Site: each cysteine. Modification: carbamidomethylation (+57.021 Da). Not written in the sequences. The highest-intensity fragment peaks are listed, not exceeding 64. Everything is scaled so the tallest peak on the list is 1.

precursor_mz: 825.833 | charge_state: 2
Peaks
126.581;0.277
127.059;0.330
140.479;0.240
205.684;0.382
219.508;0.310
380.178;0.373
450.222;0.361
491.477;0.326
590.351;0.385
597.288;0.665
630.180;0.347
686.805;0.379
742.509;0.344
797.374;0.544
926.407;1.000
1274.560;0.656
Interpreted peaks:
ion	m/z
y4	450.222
y5 +F	597.288
y7 +AE	797.374
y8 +E	926.407
y11 +SNF	1274.560
Assignment: NDM(ox)SNFEAEFDTSK 0.90
Mods: oxidation on M3; Calculated monoisotopic mass: 1649.6515 Da; Source protein: Death-inducer obliterator 1 (LOC113501928, A0A7E5WEA6); Protein's organism: Trichoplusia ni; Measured neutral mass: 1649.651 Da; Residues whose order the peaks leave open: N1-M3, S4-F6, A8-E9, D11-K14

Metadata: Species listed for the study: Spodoptera frugiperda and Trichoplusia ni. Recorded for this sample: strain: High Five; material: cells; extract: tryptic peptides, high pH reversed-phase prefractionated; method: MaxQuant Andromeda peak list, HCD FTMS. Digestion of the proteins employed trypsin. These are deconvoluted peaks, so an ion of higher charge, the precursor included, can appear at its 1+ m/z.